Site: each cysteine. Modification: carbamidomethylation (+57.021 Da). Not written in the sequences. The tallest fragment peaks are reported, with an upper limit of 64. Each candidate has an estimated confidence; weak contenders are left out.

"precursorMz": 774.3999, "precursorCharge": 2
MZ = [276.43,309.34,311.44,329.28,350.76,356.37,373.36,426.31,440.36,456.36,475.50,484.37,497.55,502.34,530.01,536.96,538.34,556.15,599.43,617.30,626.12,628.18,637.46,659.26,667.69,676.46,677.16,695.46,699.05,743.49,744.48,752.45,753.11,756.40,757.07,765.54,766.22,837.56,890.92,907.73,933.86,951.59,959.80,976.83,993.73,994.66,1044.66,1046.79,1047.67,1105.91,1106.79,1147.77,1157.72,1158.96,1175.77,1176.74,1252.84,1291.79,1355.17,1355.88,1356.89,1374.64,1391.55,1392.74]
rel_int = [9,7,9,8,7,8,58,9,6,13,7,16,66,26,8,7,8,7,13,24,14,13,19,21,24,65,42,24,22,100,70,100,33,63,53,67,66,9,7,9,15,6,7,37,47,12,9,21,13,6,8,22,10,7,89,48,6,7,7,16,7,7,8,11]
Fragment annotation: [(1175.77, "b10"), (765.54, "parent-H2O++"), (497.55, "y8++"), (676.46, "y11++"), (373.36, "y3"), (1176.74, "b10 isotope"), (993.73, "y8"), (502.34, "y4"), (667.69, "y11-H2O++"), (1147.77, "a10"), (1046.79, "b9"), (484.37, "y4-H2O"), (1355.88, "b12-H2O"), (626.12, "y10++"), (1047.67, "b9 isotope"), (994.66, "y8 isotope"), (1157.72, "b10-H2O"), (276.43, "y2"), (426.31, "b4"), (356.37, "y3-NH3"), (538.34, "b5-NH3")]
First choice: VPTQEPTHREPTR, almost certain, 99%
Molecular formula: C65H106N22O22 | Monoisotopic mass: 1546.7852 Da | Bonds covered: 7 of 12 | Source protein: KN motif and ankyrin repeat domain-containing protein 2 (KANK2, Q63ZY3) | Species: Homo sapiens | Measured neutral mass: 1546.785 Da | Residues the ladder does not order: V1-P2, P6-R9, T12-R13

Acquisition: This sample is of Homo sapiens origin. The enzyme used for digestion was trypsin. Fragment tolerance: 0.5 m/z.